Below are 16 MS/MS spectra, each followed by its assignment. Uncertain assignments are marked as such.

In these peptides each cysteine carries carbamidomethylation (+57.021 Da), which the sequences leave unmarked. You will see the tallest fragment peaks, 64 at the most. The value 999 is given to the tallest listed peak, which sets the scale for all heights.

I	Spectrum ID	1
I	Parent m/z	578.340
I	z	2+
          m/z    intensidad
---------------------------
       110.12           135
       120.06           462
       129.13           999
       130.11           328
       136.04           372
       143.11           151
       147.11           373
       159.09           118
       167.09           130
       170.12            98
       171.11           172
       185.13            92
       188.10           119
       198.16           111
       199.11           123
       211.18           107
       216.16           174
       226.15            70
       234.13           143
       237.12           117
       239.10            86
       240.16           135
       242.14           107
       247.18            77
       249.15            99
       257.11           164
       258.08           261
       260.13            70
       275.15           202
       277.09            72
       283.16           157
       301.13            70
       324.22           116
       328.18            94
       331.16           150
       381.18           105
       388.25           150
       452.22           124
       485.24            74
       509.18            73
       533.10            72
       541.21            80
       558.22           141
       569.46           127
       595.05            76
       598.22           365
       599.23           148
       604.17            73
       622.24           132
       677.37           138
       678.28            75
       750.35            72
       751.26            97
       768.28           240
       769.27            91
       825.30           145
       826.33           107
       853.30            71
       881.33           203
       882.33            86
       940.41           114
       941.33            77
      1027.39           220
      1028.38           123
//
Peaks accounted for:
147.11,y1 +K
275.15,y2 +Q
388.25,y3 +I
598.22,y5 +PL
825.30,y7 +NL
940.41,y8 +N(deam)
1027.39,y9 +S
216.16,b2 +KS
331.16,b3 +N(deam)
558.22,b5 +NL
768.28,b7 +PL
881.33,b8 +I
129.13,y1-H2O
257.11,y2-H2O
258.08,y2-NH3
198.16,b2-H2O
199.11,b2-NH3
541.21,b5-NH3
750.35,b7-H2O
751.26,b7-NH3
188.10,a2
853.30,a8
569.46,precursor-H2O²⁺
599.23,y5 iso1
769.27,b7 iso1
882.33,b8 iso1
941.33,y8 iso1
1028.38,y9 iso1
Best match: KSN(deam)NLPLIQK
Match confidence: 95%
Other candidates: KSNN(deam)LPLIQK - 5%
Elemental formula: C51H90N14O16
Share of listed intensity explained: 53%
Observed mass: 1154.665 Da

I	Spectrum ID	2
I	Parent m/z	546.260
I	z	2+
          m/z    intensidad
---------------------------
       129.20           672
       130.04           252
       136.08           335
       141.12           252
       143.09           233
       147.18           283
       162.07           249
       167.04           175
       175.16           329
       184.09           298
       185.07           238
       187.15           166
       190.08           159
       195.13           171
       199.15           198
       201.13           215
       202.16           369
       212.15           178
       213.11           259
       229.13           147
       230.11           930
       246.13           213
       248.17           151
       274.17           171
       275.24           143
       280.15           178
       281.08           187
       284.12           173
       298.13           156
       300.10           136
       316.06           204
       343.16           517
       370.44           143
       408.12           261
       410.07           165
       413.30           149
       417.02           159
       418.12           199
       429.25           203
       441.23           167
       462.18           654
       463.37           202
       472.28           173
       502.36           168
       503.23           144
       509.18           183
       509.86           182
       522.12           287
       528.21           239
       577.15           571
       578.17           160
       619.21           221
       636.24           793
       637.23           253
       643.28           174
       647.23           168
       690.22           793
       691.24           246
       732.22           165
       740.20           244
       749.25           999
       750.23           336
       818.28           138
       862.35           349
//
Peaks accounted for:
147.18,y1 +K
248.17,y2 +T
408.12,y3 +C
522.12,y4 +N
636.24,y5 +N
749.25,y6 +I
862.35,y7 +I
230.11,b2 +ND
343.16,b3 +I
129.20,y1-H2O
619.21,y5-NH3
212.15,b2-H2O
213.11,b2-NH3
202.16,a2
637.23,y5 iso1
750.23,y6 iso1
Best match: NDIINNCTK
Match confidence: 99%
Other candidates: none
Elemental formula: C43H74N14O17S
Share of listed intensity explained: 39%
Observed mass: 1090.505 Da

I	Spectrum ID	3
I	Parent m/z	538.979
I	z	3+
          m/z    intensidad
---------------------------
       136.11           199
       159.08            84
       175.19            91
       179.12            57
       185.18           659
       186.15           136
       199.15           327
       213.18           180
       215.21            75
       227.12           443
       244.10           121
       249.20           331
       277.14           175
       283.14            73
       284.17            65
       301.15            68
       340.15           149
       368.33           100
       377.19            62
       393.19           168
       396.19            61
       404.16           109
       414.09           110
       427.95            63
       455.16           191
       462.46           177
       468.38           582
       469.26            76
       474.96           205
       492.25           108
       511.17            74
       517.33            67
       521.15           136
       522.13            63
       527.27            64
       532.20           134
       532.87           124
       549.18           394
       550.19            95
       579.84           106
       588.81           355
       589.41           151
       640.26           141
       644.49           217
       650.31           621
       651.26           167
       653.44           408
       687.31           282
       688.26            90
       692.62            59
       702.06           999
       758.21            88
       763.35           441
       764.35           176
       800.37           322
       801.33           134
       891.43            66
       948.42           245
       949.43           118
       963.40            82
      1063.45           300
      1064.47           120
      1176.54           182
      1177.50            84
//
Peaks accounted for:
393.19,y3 +AFR
492.25,y4 +V
549.18,y5 +G
650.31,y6 +T
763.35,y7 +L
891.43,y8 +K
948.42,y9 +G
1063.45,y10 +N(deam)
1176.54,y11 +L
588.81,y11²⁺
653.44,y12²⁺ +E
702.06,y13²⁺ +P
468.38,y13³⁺
758.21,y14²⁺ +L
213.18,b2 +VL
579.84,y11-H2O²⁺
644.49,y12-H2O²⁺
185.18,a2
532.20,y10²⁺ or y5-NH3
550.19,y5 iso1
651.26,y6 iso1
764.35,y7 iso1
949.43,y9 iso1
1064.47,y10 iso1
1177.50,y11 iso1
Best match: VLPELN(deam)GKLTGVAFR
Match confidence: 99%
Other candidates: none
Elemental formula: C74H123N19O21
Share of listed intensity explained: 57%
Observed mass: 1613.915 Da

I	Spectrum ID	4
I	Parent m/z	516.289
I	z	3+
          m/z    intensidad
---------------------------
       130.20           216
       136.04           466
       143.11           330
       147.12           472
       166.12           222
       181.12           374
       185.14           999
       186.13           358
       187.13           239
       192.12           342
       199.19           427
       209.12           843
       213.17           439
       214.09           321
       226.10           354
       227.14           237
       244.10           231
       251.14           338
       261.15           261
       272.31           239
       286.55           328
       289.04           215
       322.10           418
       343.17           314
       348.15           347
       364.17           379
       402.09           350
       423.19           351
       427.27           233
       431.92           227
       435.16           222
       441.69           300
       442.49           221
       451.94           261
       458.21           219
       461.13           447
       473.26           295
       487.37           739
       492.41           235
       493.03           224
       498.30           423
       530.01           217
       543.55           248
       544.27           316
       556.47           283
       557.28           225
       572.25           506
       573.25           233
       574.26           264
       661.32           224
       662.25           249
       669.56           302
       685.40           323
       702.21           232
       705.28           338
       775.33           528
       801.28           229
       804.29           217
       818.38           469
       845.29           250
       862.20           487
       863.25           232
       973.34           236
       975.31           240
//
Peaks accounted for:
147.12,y1 +K
261.15,y2 +N
348.15,y3 +S
461.13,y4 +L
574.26,y5 +I
702.21,y6 +Q
862.20,y7 +C
431.92,y7²⁺
975.31,y8 +I
209.12,b2 +AH
322.10,b3 +L
435.16,b4 +L
572.25,b5 +H
286.55,b5²⁺
685.40,b6 +I
343.17,b6²⁺
845.29,b7 +C
423.19,b7²⁺
973.34,b8 +Q
487.37,b8²⁺
543.55,b9²⁺ +I
244.10,y2-NH3
181.12,a2
573.25,b5 iso1
863.25,y7 iso1
Best match: AHLLHICQILSNK
Match confidence: 99%
Other candidates: none
Elemental formula: C68H115N21O18S
Share of listed intensity explained: 41%
Observed mass: 1545.845 Da

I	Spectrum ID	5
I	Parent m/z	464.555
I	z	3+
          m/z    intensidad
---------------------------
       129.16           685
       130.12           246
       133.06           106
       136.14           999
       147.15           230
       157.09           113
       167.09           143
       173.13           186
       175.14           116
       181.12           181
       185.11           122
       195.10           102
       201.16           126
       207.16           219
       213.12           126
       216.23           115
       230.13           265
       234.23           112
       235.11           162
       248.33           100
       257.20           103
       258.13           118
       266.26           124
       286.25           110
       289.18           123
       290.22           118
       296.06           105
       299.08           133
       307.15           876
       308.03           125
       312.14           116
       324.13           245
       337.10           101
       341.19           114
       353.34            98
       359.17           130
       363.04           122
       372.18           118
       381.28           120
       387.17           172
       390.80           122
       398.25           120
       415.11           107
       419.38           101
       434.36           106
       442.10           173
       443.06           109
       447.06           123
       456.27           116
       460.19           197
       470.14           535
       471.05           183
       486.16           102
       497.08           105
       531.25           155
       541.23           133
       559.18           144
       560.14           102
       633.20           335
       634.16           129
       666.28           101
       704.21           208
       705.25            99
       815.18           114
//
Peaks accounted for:
147.15,y1 +K
307.15,y2 +C
470.14,y3 +Y
633.20,y4 +Y
704.21,y5 +A
230.13,b2 +TK
359.17,b3 +E
460.19,b4 +T
559.18,b5 +V
129.16,y1-H2O
213.12,b2-NH3
541.23,b5-H2O
136.14,Imm-Y
471.05,y3 iso1
634.16,y4 iso1
705.25,y5 iso1
Best match: TKETVEAYYCK
Match confidence: 99%
Other candidates: none
Elemental formula: C61H94N14O21S
Share of listed intensity explained: 46%
Observed mass: 1390.643 Da

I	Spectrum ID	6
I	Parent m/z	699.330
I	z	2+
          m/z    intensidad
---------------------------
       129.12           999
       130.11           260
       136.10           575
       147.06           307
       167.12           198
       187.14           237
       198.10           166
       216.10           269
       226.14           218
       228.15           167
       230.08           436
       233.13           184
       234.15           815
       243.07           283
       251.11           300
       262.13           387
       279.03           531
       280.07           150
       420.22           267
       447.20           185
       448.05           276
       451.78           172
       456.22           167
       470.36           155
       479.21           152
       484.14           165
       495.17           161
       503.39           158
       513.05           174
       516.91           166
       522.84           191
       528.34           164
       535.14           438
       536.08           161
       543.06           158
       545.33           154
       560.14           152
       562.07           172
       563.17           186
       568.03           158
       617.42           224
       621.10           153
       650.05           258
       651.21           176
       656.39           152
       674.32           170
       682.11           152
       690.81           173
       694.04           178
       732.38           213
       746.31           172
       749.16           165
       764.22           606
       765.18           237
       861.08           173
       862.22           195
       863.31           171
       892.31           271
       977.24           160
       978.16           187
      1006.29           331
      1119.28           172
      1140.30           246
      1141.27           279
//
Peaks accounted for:
147.06,y1 +K
234.15,y2 +S
420.22,y4 +SV
535.14,y5 +D
650.05,y6 +N(deam)
764.22,y7 +N
892.31,y8 +K
1006.29,y9 +N
1119.28,y10 +I
560.14,y10²⁺
279.03,b2 +YD
978.16,b8
129.12,y1-H2O
216.10,y2-H2O
251.11,a2
536.08,y5 iso1
765.18,y7 iso1
Best match: YDINKNN(deam)DSVSK
Match confidence: 80%
Other candidates: YDINKN(deam)NDSVSK - 15%
Observed mass: 1396.645 Da

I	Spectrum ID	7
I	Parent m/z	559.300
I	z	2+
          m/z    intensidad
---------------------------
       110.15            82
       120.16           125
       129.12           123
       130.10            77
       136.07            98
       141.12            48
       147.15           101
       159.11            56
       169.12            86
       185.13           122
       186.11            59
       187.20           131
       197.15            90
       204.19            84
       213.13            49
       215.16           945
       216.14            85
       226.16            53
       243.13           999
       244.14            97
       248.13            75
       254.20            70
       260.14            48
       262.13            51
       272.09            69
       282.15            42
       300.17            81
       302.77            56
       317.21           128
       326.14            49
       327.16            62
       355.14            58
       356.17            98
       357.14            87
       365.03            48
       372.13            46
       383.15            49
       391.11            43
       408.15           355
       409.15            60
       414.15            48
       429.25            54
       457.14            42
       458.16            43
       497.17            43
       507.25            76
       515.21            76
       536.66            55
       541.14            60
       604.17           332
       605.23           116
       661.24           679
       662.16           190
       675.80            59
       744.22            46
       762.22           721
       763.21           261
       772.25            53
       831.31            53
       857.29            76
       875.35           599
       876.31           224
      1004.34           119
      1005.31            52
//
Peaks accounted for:
147.15,y1 +K
248.13,y2 +T
408.15,y3 +C
507.25,y4 +V
604.17,y5 +P
302.77,y5²⁺
661.24,y6 +G
762.22,y7 +T
875.35,y8 +L
1004.34,y9 +E
243.13,b2 +LE
356.17,b3 +L
457.14,b4 +T
129.12,y1-H2O
391.11,y3-NH3
744.22,y7-H2O
857.29,y8-H2O
215.16,a2
409.15,y3 iso1
605.23,y5 iso1
662.16,y6 iso1
763.21,y7 iso1
876.31,y8 iso1
1005.31,y9 iso1
Best match: LELTGPVCTK
Match confidence: 99%
Other candidates: none
Elemental formula: C48H84N12O16S
Share of listed intensity explained: 70%
Observed mass: 1116.585 Da

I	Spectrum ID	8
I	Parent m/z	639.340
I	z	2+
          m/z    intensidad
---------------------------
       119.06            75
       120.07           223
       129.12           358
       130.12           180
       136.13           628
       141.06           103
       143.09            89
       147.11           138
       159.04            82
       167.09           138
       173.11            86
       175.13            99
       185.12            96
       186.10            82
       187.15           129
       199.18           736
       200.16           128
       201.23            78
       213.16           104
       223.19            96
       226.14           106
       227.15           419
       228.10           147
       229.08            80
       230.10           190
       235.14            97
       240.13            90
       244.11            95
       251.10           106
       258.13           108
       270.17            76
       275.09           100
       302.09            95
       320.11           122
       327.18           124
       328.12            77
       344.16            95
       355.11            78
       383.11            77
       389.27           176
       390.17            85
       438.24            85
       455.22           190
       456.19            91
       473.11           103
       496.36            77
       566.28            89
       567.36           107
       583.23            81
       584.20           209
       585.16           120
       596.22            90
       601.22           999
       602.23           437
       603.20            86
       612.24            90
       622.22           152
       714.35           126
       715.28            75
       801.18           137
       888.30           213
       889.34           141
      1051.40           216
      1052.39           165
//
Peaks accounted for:
147.11,y1 +K
275.09,y2 +Q
389.27,y3 +N
601.22,y5 +PN(deam)
714.35,y6 +I
801.18,y7 +S
888.30,y8 +S
1051.40,y9 +Y
227.15,b2 +IL
129.12,y1-H2O
258.13,y2-NH3
584.20,y5-NH3
199.18,a2
136.13,Imm-Y
602.23,y5 iso1
715.28,y6 iso1
1052.39,y9 iso1
Best match: ILYSSIPN(deam)NQK
Match confidence: 85%
Other candidates: ILYSSIPNN(deam)QK - 10%
Elemental formula: C57H92N14O19
Share of listed intensity explained: 51%
Observed mass: 1276.665 Da

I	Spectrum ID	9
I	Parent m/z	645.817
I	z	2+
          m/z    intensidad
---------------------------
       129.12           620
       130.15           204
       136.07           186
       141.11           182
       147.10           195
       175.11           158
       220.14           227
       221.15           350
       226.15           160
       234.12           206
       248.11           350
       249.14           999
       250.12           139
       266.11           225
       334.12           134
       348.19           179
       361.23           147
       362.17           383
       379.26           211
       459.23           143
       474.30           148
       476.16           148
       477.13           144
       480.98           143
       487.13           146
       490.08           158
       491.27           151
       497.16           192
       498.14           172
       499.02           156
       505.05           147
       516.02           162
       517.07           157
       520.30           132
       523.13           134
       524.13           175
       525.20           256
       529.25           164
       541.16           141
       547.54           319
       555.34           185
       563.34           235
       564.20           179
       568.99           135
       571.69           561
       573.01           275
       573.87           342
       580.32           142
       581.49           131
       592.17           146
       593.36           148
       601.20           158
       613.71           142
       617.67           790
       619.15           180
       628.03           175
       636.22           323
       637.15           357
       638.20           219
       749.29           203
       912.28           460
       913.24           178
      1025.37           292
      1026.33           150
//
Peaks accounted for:
147.10,y1 +K
234.12,y2 +S
348.19,y3 +N
476.16,y4 +Q
636.22,y5 +C
749.29,y6 +I
912.28,y7 +Y
1025.37,y8 +I
266.11,b2 +QH
379.26,b3 +I
129.12,y1-H2O
459.23,y4-NH3
248.11,b2-H2O
249.14,b2-NH3
361.23,b3-H2O
362.17,b3-NH3
524.13,b4-H2O
525.20,b4-NH3
637.15,precursor-H2O²⁺
136.07,Imm-Y
913.24,y7 iso1
1026.33,y8 iso1
Best match: QHIYICQNSK
Match confidence: 99%
Other candidates: none
Elemental formula: C55H87N17O17S
Share of listed intensity explained: 43%
Observed mass: 1289.619 Da

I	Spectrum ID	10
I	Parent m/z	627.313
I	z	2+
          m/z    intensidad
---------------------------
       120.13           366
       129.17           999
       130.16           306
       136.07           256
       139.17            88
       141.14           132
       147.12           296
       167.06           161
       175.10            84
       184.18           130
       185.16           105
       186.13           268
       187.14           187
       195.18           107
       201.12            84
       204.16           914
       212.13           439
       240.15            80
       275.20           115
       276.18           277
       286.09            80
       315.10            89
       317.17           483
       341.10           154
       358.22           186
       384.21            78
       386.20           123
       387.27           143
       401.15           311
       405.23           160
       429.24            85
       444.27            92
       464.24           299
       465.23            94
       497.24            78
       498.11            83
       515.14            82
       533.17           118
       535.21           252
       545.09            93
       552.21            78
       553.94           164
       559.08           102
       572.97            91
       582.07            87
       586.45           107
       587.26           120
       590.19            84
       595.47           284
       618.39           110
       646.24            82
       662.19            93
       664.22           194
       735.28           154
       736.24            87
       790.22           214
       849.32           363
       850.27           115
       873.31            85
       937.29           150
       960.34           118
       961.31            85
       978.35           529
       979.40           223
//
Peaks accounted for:
147.12,y1 +K
204.16,y2 +G
317.17,y3 +L
464.24,y4 +F
535.21,y5 +A
664.22,y6 +E
735.28,y7 +A
849.32,y8 +N
978.35,y9 +E
553.94,y10²⁺ +K
276.18,b2 +M(ox)K
405.23,b3 +E
590.19,b5 +NA
790.22,b7 +EA
937.29,b8 +F
129.17,y1-H2O
186.13,y2-H2O
618.39,precursor-H2O²⁺
120.13,Imm-F
465.23,y4 iso1
736.24,y7 iso1
850.27,y8 iso1
979.40,y9 iso1
Best match: M(ox)KENAEAFLGK
Match confidence: 99%
Other candidates: none
Elemental formula: C54H88N14O18S
Share of listed intensity explained: 56%
Observed mass: 1252.611 Da

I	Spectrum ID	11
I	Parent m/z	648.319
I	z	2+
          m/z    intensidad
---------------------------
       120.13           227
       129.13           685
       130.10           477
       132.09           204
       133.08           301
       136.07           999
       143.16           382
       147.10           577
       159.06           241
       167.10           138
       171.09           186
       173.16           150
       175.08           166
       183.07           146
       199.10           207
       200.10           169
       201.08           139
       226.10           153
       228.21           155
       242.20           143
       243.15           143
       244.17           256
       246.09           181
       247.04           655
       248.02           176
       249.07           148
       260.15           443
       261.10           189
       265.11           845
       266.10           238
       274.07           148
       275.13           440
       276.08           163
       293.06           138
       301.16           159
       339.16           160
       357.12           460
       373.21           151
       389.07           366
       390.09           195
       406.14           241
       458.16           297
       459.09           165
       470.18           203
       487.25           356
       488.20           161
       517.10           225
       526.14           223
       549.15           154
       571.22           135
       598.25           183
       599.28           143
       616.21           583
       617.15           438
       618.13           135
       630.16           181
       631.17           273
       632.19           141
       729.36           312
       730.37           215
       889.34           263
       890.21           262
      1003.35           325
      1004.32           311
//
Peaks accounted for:
147.10,y1 +K
260.15,y2 +I
373.21,y3 +I
487.25,y4 +N
616.21,y5 +E
729.36,y6 +I
889.34,y7 +C
1003.35,y8 +N
293.06,b2 +EY
129.13,y1-H2O
242.20,y2-H2O
243.15,y2-NH3
470.18,y4-NH3
598.25,y5-H2O
275.13,b2-H2O
389.07,b3-H2O
549.15,b4-H2O
265.11,a2
136.07,Imm-Y
Best match: EYNCIENIIK
Match confidence: 99%
Other candidates: none
Elemental formula: C56H90N14O19S
Share of listed intensity explained: 42%
Organism: Plasmodium berghei
Observed mass: 1294.623 Da

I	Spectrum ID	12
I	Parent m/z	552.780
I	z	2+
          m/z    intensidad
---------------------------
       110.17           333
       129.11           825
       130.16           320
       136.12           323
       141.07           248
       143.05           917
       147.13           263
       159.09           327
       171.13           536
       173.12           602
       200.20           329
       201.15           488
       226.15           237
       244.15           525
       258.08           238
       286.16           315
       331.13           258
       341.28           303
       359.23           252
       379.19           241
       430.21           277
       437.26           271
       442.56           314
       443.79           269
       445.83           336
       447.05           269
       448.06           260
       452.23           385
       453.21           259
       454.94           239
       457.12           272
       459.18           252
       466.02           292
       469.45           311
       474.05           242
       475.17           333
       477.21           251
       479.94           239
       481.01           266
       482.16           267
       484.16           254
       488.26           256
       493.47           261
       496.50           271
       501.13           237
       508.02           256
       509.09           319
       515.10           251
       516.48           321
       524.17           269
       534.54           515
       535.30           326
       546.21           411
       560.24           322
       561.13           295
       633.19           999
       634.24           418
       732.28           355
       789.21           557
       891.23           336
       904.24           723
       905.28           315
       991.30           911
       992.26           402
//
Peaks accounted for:
147.13,y1 +K
244.15,y2 +P
459.18,y4 +TN
546.21,y5 +S
633.19,y6 +S
732.28,y7 +V
789.21,y8 +G
904.24,y9 +N(deam)
991.30,y10 +S
201.15,b2 +IS
226.15,y2-H2O
173.12,a2
634.24,y6 iso1
905.28,y9 iso1
992.26,y10 iso1
Best match: ISN(deam)GVSSTNPK
Match confidence: 99%
Other candidates: none
Elemental formula: C45H77N13O19
Share of listed intensity explained: 32%
Observed mass: 1103.545 Da

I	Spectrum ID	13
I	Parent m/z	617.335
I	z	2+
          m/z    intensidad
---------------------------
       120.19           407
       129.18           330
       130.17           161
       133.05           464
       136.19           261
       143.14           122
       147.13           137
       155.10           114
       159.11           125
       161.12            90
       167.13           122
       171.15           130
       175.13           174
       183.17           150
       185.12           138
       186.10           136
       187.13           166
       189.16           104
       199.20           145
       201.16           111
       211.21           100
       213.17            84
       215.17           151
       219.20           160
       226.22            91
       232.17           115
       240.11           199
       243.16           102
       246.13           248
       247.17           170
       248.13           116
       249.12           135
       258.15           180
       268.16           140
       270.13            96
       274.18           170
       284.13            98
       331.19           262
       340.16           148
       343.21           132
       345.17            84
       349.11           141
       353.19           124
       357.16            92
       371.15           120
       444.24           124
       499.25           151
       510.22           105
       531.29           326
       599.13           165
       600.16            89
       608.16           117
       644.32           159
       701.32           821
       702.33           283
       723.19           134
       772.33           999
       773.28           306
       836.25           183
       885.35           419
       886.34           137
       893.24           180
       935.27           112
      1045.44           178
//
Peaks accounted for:
175.13,y1 +R
232.17,y2 +G
331.19,y3 +V
444.24,y4 +I
531.29,y5 +S
644.32,y6 +L
701.32,y7 +G
772.33,y8 +A
885.35,y9 +L
1045.44,y10 +C
189.16,b2 +TS
349.11,b3 +C
161.12,a2
608.16,precursor-H2O²⁺
702.33,y7 iso1
773.28,y8 iso1
886.34,y9 iso1
Best match: TSCLAGLSIVGR
Match confidence: 99%
Other candidates: none
Elemental formula: C51H92N16O17S
Share of listed intensity explained: 40%
Observed mass: 1232.655 Da

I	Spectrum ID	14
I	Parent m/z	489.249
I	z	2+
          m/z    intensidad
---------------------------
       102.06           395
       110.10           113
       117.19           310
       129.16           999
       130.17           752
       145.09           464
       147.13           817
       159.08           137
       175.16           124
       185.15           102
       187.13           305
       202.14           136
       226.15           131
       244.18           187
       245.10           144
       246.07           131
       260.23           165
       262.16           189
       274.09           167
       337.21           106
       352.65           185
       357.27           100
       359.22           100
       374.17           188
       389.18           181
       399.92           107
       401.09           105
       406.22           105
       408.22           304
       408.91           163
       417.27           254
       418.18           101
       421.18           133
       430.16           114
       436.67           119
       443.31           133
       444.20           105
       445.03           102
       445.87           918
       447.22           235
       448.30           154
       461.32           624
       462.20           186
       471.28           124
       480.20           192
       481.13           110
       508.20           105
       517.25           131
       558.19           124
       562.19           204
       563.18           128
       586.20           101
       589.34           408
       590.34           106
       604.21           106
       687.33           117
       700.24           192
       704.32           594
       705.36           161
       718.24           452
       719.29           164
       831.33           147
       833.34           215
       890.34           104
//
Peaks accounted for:
147.13,y1 +K
260.23,y2 +I
389.18,y3 +E
590.34,y5 +NS
705.36,y6 +N(deam)
833.34,y7 +K
417.27,y7²⁺
890.34,y8 +G
445.87,y8²⁺
145.09,b2 +SG
589.34,b6
718.24,b7 +E
831.33,b8 +I
129.16,y1-H2O
687.33,y6-H2O
700.24,b7-H2O
117.19,a2
480.20,precursor-H2O²⁺
719.29,b7 iso1
Best match: SGKN(deam)NSEIK
Match confidence: 95%
Other candidates: SGKNN(deam)SEIK - 5%
Elemental formula: C39H68N12O17
Share of listed intensity explained: 44%
Observed mass: 976.483 Da

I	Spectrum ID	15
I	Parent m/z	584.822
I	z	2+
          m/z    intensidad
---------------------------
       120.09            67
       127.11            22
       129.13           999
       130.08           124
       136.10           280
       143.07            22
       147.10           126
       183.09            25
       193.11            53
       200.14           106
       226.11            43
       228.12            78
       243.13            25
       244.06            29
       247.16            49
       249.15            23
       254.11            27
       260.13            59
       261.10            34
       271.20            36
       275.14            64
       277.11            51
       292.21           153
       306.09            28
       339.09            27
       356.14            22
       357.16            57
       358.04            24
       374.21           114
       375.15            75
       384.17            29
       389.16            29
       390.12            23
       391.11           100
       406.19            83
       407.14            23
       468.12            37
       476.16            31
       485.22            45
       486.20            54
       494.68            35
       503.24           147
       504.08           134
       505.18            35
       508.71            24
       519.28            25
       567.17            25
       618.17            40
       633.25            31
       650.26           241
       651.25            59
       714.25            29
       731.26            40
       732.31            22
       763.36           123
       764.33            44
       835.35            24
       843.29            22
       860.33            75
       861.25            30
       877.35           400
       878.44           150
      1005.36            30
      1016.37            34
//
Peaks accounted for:
147.10,y1 +K
503.24,y4 +N(deam)LQ
650.26,y5 +F
763.36,y6 +I
877.35,y7 +N
292.21,b2 +YK
406.19,b3 +N
519.28,b4 +I
391.11,b6²⁺ +FN(deam)
129.13,y1-H2O
485.22,y4-H2O
486.20,y4-NH3
633.25,y5-NH3
389.16,b3-NH3
120.09,Imm-F
407.14,b3 iso1
651.25,y5 iso1
878.44,y7 iso1
Best match: YKNIFN(deam)LQK
Match confidence: 50%
Other candidates: YKNIFNLQ(deam)K - 50%
Observed mass: 1167.629 Da

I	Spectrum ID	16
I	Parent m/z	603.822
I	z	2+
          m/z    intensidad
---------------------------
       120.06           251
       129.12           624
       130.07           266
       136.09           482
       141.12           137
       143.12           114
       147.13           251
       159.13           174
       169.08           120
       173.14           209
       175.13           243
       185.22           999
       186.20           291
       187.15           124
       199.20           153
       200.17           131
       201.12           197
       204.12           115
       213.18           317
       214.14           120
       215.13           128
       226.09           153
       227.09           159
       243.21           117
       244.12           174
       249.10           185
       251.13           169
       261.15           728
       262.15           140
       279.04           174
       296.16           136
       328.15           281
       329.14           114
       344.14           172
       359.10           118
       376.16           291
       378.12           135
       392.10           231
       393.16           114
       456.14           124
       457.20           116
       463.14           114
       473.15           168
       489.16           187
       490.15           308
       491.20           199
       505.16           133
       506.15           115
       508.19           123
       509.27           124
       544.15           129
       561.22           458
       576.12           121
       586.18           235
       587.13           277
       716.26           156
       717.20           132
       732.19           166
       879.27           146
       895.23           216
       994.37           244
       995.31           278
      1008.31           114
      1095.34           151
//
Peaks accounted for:
147.13,y1 +K
261.15,y2 +N
376.16,y3 +N(deam)
490.15,y4 +N
716.26,y6 +LL
994.37,y8 +DY
213.18,b2 +IV
328.15,b3 +D
491.20,b4 +Y
129.12,y1-H2O
243.21,y2-H2O
244.12,y2-NH3
185.22,a2
463.14,a4
473.15,y4-NH3 or b4-H2O
136.09,Imm-Y
Best match: IVDYLLNN(deam)NK
Match confidence: 95%
Other candidates: none
Elemental formula: C54H87N13O18
Share of listed intensity explained: 40%
Observed mass: 1205.629 Da

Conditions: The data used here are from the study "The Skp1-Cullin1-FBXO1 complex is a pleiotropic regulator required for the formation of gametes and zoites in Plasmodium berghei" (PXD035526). The analysed material came from Plasmodium berghei anka. The study examines the role of the SKP1/Cullin1/FBXO1 E3 ubiquitin ligase complex across Plasmodium berghei development. These runs are anti-HA co-immunoprecipitations of HA-tagged complex components (for example RBX1, SKP1, FBXO1, FBXL2, CDPK1) from purified gametocytes or ookinetes, compared with untagged wild-type controls, to identify interacting proteins. Fragment masses are of low resolution, good to about 0.5 m/z.